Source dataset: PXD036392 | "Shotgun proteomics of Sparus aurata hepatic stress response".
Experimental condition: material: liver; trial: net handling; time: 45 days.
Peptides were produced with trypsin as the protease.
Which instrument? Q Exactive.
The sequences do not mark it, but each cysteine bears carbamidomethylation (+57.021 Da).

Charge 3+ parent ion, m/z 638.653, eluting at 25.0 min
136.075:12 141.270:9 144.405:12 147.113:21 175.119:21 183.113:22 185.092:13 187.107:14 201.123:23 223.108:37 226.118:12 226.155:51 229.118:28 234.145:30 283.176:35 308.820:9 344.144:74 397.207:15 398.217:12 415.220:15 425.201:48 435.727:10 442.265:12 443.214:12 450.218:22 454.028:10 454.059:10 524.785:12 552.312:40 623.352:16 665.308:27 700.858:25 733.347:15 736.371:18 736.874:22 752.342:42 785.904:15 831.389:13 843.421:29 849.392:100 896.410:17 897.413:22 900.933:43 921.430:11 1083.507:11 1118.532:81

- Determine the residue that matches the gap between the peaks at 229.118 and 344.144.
  The interval measures 115.026 and matches aspartate (D), residue mass 115.027.

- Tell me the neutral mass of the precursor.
  (m/z − 1.00728) × 3 = 1912.937 Da.

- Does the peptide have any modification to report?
  Reportable modification: yes; deamidation on N2.

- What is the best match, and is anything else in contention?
  LN[Deamidated]DVAGPKPTAPSSQSESK 99%

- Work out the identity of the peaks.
  147.113 is y_1 | 185.092 is int(PS) | 201.123 is a_2 | 226.118 is int(AGP) | 226.155 is int(PK) | 229.118 is b_2 | 234.145 is y_2 | 283.176 is int(GPK) | 344.144 is b_3 | 415.220 is a_4 | 425.201 is y_8^2 | 443.214 is b_4 | 450.218 is y_4 | 665.308 is y_6 | 700.858 is y_14^2 | 736.371 is y_15^2 | 736.874 is y_15^2 isotope | 752.342 is y_7 | 785.904 is y_16^2 | 831.389 is y_8-H2O | 843.421 is y_17^2 | 849.392 is y_8 | 900.933 is y_18^2 | 1118.532 is y_11

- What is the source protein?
  Heparin binding growth factor (HDGF, A0A671VY78), residues 182 to 200.

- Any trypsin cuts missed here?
  There are none.